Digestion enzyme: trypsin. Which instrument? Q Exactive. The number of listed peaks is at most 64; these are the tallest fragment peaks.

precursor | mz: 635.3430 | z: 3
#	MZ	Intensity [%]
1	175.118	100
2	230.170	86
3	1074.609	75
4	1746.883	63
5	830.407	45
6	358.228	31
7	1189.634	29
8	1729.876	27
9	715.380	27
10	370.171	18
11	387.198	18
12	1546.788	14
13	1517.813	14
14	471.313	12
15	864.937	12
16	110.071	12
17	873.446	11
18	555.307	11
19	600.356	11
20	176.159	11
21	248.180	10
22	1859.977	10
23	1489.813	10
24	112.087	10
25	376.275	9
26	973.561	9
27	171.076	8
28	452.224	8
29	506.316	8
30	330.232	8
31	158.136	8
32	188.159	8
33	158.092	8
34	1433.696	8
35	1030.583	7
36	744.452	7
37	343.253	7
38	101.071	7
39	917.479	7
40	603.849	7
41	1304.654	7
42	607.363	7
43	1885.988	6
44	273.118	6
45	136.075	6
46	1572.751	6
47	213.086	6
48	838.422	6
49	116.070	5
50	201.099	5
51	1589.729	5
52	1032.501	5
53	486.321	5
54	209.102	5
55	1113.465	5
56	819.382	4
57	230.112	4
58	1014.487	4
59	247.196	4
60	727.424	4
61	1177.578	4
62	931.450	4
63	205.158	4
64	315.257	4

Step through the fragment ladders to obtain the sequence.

Precursor m/z 635.3430, charge 3+, neutral mass 1903.007 Da.

y series, reading in from the C-terminus, initial value water plus a proton (19.018):
y1 175.118: +156.100 = R
y3 387.198: +212.080 = a mass that would fit D + P
y4 744.452: +357.254 = K(+229.16)
y6 973.561: +229.109 = a mass that would fit Q + T
y7 1074.609: +101.048 = T
y8 1189.634: +115.025 = D
y9 1304.654: +115.020 = D
y10 1433.696: +129.042 = E
y11 1546.788: +113.092 = L/I
Whole peptide (MH+) minus the last y ion: 357.23 = Q with the terminal +229.16

The b series goes from the N-terminus, and its starting value is a proton (1.007):
b1 358.228: +357.221 = Q with the terminal +229.16
b2 471.313: +113.085 = L/I
b3 600.356: +129.043 = E
b4 715.380: +115.024 = D
b5 830.407: +115.027 = D
b6 931.450: +101.043 = T
b7 1032.501: +101.051 = T
b9 1517.813: +485.312 = a mass that would fit K(+229.16) + Q
b11 1729.876: +212.063 = a mass that would fit D + P
Remainder from the last b ion to MH+ minus water: 156.13 = R

The complement of y 744.452 lies 128.07 from b 1032.501: Q

Result: (tmt)-QLEDDTTQK(tmt)(212.063 Da)R, incomplete where a mass is shown. L is written for L/I.

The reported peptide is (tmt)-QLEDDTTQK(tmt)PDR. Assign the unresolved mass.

- PD: calculated 212.080, observed 212.063
Calculated mass 1903.005 Da; observed 1903.007 Da.

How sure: confident
Peak assignments: 175.12 is y1 | 230.17 is intact tag | 1074.61 is y7 | 830.41 is b5 | 358.23 is b1 | 1189.63 is y8 | 1729.88 is b11 | 715.38 is b4 | 370.17 is y3-NH3 | 387.20 is y3 | 1546.79 is y11 | 1517.81 is b9 | 471.31 is b2 | 600.36 is b3 | 1489.81 is a9 | 112.09 is R-NH3 immonium | 973.56 is y6 | 330.23 is a1 | 158.09 is y1-NH3 | 1433.70 is y10 | 744.45 is y4 | 101.07 is Q immonium | 1304.65 is y9 | 273.12 is y2-NH3 | 213.09 is int(PD) | 1032.50 is b7 | 486.32 is int(QK(tmt)) | 230.11 is int(TQ) | 1014.49 is b7-H2O | 727.42 is y4-NH3 | 931.45 is b6